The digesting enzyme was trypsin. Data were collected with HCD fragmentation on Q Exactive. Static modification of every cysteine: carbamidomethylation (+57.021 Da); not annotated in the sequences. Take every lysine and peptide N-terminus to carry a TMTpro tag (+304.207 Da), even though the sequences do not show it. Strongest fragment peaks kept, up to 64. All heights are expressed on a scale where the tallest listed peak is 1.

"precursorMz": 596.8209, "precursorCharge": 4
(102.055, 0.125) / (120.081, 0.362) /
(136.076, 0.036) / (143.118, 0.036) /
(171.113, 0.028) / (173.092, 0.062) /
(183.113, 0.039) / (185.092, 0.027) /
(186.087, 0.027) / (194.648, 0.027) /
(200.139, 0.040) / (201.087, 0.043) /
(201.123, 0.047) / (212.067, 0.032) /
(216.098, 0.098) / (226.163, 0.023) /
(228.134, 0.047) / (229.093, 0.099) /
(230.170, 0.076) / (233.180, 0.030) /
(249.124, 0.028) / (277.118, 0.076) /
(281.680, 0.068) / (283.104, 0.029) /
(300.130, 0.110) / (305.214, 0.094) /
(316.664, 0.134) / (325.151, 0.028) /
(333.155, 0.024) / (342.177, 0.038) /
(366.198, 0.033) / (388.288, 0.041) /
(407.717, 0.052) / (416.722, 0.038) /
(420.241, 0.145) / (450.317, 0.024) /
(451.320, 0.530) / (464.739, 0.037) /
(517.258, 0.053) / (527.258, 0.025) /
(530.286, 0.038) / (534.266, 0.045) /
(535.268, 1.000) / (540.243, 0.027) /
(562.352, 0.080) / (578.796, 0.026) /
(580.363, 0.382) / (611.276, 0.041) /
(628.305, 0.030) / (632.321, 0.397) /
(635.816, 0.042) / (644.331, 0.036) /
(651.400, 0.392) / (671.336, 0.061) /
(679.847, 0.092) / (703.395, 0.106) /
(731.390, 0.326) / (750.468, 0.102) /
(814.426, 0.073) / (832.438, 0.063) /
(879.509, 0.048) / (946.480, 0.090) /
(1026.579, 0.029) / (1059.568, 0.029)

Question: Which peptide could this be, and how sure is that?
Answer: DDPVTNLNNAFEVAEK
Confidence: confident
Could also be: none in contention

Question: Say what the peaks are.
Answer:
mz,ion
451.320,y_1
226.163,y_1²⁺
580.363,y_2
651.400,y_3
750.468,y_4
879.509,y_5
1026.579,y_6
420.241,b_1
535.268,b_2
632.321,b_3
731.390,b_4
832.438,b_5
946.480,b_6
1059.568,b_7
562.352,y_2-H2O
281.680,y_2-H2O²⁺
517.258,b_2-H2O
814.426,b_5-H2O
703.395,a_4
143.118,int VA-CO
171.113,int VA
173.092,int AE-CO
183.113,int VT-H2O
186.087,int NA
200.139,int NL-CO
201.087,int AE
201.123,int VT
216.098,int TN
228.134,int NL
229.093,int NN
249.124,int FE-CO
277.118,int FE
300.130,int NNA
333.155,int NAF
342.177,int NLN
102.055,imm E
120.081,imm F
305.214,cleaved tag

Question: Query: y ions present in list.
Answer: y1, y2, y3, y4, y5 and y6.

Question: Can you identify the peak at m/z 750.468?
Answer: The peak at m/z 750.468 is the ion y_4, which here means the last 4 residues (VAEK), charge 1+.